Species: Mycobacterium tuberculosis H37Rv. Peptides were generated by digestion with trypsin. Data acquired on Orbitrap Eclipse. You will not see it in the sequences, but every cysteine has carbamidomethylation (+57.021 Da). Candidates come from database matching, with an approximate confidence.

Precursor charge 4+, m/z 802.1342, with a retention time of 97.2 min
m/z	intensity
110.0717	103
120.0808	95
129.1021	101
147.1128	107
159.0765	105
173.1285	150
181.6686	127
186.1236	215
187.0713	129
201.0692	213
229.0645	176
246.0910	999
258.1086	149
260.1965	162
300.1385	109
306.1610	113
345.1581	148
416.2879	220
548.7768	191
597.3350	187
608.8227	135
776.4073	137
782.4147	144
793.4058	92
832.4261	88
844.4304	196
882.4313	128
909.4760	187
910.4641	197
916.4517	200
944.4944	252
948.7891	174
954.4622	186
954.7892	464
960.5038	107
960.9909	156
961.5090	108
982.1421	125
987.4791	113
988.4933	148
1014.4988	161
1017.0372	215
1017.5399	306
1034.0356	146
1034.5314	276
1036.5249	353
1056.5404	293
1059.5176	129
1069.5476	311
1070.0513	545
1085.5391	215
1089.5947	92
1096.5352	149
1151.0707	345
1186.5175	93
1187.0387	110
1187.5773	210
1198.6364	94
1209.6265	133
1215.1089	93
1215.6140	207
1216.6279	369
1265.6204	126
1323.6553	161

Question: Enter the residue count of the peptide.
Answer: Length: 28 residues.

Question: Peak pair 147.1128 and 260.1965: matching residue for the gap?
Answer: A difference of 113.0837 is observed; it matches leucine or isoleucine (L/I), residue mass 113.0841.

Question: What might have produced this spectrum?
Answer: {"MNVDTDTQYAFTRPIAGHMFTNYDGVLK": 0.99}

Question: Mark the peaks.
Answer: 110.0717 [immonium H]; 120.0808 [immonium F]; 129.1021 [y1-H2O]; 147.1128 [y1]; 229.0645 [b2-NH3]; 246.0910 [b2]; 260.1965 [y2]; 345.1581 [b3]; 416.2879 [y4]; 882.4313 [y23 3+]; 909.4760 [y8]; 954.4622 [y25 3+]; 954.7892 [y25 3+ iso1]; 960.5038 [y17 2+]; 987.4791 [y26 3+]; 1034.0356 [y18 2+]; 1034.5314 [y18 2+ iso1]; 1056.5404 [y9]; 1069.5476 [y19 2+]; 1070.0513 [y19 2+ iso1]; 1151.0707 [y20 2+]; 1187.5773 [y10]; 1215.1089 [y21 2+]; 1215.6140 [y21 2+ iso1]; 1265.6204 [y22 2+]
Apparently also in the isolation window: VGVTGNPANTNALIAMTNAPDIPR (3+, m/z 803.09): 597.3350 [y5]; 782.4147 [y7]; 1014.4988 [y9]; 1085.5391 [y10]; 1096.5352 [b12]; 1209.6265 [b13]